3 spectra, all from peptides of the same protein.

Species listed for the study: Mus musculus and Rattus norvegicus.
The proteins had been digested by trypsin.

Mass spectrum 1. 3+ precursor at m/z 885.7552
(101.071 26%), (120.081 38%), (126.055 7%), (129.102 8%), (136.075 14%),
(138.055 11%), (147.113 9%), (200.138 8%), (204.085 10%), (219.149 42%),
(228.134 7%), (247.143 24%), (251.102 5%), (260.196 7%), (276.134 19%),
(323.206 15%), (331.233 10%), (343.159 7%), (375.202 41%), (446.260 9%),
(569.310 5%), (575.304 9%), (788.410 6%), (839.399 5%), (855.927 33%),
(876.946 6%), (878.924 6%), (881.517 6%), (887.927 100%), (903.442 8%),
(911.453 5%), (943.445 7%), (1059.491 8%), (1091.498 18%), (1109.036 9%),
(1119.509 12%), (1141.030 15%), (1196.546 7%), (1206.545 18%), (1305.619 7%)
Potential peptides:
1. VFQVDYEPPKM[Oxidation]VSSEDNVEDALK - 99%
Fragment annotation:
* 101.07 = imm Q
* 120.08 = imm F
* 129.10 = y(1)-H2O
* 136.08 = imm Y
* 147.11 = y(1)
* 200.14 = int. QV-CO
* 219.15 = a(2)
* 228.13 = int. QV
* 247.14 = b(2)
* 260.20 = y(2)
* 276.13 = int. FQ
* 323.21 = int. PPK
* 331.23 = y(3)
* 343.16 = int. QVD
* 375.20 = b(3)
* 446.26 = y(4)
* 569.31 = int. PPKM[Oxidation]V
* 575.30 = y(5)
* 788.41 = y(7)
* 839.40 = y(15)(2+)
* 855.93 = y(16)-CH4SO(2+)
* 878.92 = y(16)-H2O(2+)
* 887.93 = y(16)(2+)
* 903.44 = y(8)
* 943.45 = y(17)-H2O(2+)
* 1059.49 = y(19)-CH4SO(2+)
* 1091.50 = y(19)(2+)
* 1109.04 = y(20)-CH4SO(2+)
* 1119.51 = y(10)
* 1141.03 = y(20)(2+)
* 1196.55 = y(21)-NH3(2+)
* 1206.55 = y(11)
* 1305.62 = y(12)

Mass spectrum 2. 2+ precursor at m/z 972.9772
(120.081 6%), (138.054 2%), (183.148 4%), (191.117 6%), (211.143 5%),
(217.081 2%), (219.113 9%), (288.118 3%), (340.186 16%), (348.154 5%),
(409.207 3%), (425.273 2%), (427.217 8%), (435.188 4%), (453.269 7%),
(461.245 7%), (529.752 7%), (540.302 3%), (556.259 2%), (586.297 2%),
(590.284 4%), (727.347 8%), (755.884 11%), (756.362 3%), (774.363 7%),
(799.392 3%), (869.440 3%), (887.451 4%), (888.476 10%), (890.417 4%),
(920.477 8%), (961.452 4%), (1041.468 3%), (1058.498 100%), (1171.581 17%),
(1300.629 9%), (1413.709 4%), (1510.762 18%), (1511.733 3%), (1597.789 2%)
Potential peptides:
1. FAESPLEIPAYHEGASAR - 99%
Fragment annotation:
* 120.08 = imm F
* 183.15 = int. PL-CO
* 191.12 = a(2)
* 211.14 = int. PL
* 217.08 = int. ES
* 219.11 = b(2)
* 288.12 = int. AES
* 340.19 = int. PLE
* 348.15 = b(3)
* 427.22 = int. ESPL
* 435.19 = b(4)
* 453.27 = int. PLEI
* 461.25 = y(5)
* 529.75 = y(10)(2+)
* 586.30 = y(11)(2+)
* 590.28 = y(6)
* 727.35 = y(7)
* 755.88 = y(14)(2+)
* 756.36 = b(7)-H2O
* 774.36 = b(7)
* 799.39 = y(15)(2+)
* 869.44 = b(8)-H2O
* 887.45 = b(8)
* 890.42 = y(8)
* 961.45 = y(9)
* 1041.47 = y(10)-NH3
* 1058.50 = y(10)
* 1171.58 = y(11)
* 1300.63 = y(12)
* 1413.71 = y(13)
* 1510.76 = y(14)
* 1597.79 = y(15)

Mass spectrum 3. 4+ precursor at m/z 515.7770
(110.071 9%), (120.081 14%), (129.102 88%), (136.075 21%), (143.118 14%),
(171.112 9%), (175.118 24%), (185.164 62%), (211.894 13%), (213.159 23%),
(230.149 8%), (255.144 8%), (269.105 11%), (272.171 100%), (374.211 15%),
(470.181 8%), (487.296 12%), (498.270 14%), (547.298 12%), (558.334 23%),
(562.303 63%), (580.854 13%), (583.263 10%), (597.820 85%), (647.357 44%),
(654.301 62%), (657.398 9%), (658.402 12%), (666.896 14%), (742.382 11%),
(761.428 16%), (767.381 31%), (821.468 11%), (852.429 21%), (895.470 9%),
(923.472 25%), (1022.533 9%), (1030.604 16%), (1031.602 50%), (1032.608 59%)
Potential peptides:
1. MHNSLAIVAGAPRPFPEPR - 99%
Fragment annotation:
* 110.07 = imm H
* 120.08 = imm F
* 143.12 = int. VA-CO
* 171.11 = int. VA
* 175.12 = y(1)
* 185.16 = int. IV-CO
* 213.16 = int. IV
* 255.14 = y(2)-NH3
* 269.11 = b(2)
* 272.17 = y(2)
* 470.18 = b(4)
* 498.27 = y(4)
* 562.30 = y(10)(2+)
* 583.26 = b(5)
* 597.82 = y(11)(2+)
* 647.36 = y(12)(2+)
* 654.30 = b(6)
* 742.38 = y(6)
* 767.38 = b(7)

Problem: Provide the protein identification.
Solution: Double zinc ribbon and ankyrin repeat-containing protein 1 (Dzank1, Q8C008, Mus musculus).

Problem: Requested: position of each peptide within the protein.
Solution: VFQVDYEPPKMVSSEDNVEDALK (99-121), FAESPLEIPAYHEGASAR (176-193), MHNSLAIVAGAPRPFPEPR (418-436).

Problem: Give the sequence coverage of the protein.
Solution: They account for 60 of the protein's 778 residues (8%).